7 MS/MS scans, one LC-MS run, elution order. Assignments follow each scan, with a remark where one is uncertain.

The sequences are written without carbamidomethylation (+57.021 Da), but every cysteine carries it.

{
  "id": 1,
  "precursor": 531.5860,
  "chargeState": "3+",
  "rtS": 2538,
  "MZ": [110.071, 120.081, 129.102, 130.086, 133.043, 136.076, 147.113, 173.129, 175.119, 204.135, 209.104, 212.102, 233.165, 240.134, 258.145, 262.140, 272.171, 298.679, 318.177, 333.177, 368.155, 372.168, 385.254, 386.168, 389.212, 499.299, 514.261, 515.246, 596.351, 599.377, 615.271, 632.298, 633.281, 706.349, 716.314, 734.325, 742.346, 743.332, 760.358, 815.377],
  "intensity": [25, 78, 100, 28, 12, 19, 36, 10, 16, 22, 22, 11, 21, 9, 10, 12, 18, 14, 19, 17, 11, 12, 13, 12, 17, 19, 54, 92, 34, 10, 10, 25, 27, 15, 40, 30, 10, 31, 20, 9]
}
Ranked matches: unassigned

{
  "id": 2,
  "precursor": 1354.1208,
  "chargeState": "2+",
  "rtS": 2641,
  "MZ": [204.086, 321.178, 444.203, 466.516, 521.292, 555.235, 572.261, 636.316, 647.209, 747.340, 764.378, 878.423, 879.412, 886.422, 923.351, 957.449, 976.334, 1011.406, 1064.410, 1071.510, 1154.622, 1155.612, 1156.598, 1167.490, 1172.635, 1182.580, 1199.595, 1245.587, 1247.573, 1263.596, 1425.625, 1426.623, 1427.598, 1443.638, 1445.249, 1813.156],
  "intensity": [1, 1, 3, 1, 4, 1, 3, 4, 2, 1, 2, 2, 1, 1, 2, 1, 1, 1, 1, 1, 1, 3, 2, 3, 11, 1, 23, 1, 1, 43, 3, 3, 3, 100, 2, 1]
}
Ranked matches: unassigned

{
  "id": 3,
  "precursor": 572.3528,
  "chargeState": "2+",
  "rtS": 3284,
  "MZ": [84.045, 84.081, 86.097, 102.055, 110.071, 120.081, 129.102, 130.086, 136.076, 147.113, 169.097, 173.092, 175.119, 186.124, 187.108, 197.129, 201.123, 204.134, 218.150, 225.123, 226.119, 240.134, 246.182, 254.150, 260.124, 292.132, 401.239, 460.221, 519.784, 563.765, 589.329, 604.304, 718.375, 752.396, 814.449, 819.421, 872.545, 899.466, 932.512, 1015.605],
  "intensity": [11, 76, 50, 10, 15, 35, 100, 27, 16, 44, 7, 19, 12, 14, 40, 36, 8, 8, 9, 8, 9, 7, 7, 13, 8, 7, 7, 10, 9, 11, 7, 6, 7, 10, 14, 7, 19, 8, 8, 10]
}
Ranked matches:
* KE(me)LKELLEK, low
Peak assignments: imm E-H2O at 84.045, imm K-NH3 at 84.081, imm L/I at 86.097, imm E at 102.055, y1-H2O at 129.102, y1-NH3 at 130.086, y1 at 147.113, b2-H2O at 254.150, y7 at 872.545, y8 at 1015.605

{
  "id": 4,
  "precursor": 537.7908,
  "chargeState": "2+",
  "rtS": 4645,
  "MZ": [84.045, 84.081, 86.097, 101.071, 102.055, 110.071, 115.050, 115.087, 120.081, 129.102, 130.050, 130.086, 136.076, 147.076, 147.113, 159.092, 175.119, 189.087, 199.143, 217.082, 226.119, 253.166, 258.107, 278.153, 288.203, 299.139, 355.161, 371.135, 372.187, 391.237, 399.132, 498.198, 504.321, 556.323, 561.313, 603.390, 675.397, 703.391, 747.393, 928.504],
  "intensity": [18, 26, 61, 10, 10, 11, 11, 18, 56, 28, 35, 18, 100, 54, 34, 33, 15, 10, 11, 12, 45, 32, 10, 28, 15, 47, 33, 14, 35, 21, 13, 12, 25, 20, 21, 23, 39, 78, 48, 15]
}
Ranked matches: none found

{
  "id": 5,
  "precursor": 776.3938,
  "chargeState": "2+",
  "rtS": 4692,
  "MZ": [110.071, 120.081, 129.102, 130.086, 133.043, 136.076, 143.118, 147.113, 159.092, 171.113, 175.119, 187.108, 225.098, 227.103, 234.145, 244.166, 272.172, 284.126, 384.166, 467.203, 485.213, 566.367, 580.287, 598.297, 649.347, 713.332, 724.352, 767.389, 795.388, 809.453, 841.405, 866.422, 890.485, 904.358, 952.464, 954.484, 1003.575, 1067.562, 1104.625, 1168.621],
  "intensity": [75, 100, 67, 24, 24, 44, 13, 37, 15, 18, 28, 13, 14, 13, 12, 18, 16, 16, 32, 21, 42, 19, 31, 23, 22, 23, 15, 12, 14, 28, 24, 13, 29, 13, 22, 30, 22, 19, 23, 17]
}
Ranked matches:
* (+26)-YGHTLIQPFM(ox)FR, high
Mods: an acetaldehyde adduct on the N-terminus and oxidation on M10
Peak assignments: imm H at 110.071, imm F at 120.081, imm Y at 136.076, y1 at 175.119, b3 at 384.166, b4-H2O at 467.203, b4 at 485.213, b5-H2O at 580.287, b5 at 598.297, y5-CH4SO at 649.347, parent-H2O++ at 767.389, y6 at 841.405, y7-CH4SO at 890.485, y7 at 954.484, y8-CH4SO at 1003.575, y8 at 1067.562, y9-CH4SO at 1104.625, y9 at 1168.621

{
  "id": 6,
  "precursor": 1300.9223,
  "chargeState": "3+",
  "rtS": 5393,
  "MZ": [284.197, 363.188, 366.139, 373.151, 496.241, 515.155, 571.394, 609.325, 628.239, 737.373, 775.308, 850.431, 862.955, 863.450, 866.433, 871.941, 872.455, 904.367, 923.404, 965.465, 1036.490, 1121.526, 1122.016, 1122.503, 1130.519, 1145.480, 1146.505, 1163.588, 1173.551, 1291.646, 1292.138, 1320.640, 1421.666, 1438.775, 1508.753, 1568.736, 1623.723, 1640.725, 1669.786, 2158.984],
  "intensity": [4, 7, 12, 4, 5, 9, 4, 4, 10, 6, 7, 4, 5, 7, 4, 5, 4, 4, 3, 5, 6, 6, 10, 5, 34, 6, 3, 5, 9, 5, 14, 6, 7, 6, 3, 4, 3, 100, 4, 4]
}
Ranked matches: not identified

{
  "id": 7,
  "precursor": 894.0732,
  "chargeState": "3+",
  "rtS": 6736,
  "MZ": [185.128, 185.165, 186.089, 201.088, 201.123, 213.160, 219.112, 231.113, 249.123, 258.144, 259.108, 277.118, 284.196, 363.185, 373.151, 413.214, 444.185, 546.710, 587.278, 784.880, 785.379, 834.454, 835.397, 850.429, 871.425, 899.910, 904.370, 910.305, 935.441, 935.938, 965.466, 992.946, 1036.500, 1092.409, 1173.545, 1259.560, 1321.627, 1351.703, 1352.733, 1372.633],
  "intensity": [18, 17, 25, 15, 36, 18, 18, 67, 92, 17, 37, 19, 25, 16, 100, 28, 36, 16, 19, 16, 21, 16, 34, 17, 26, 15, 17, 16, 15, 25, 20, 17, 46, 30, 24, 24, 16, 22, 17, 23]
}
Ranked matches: no peptide assigned

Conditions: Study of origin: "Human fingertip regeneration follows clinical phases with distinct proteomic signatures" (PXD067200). The sample originates from Homo sapiens. Conditions of this sample: material: wound fluid; clinical group: fingertip amputation wound; treatment: silicone finger cap. Peptides were generated by digestion with trypsin. Which instrument? Q Exactive HF.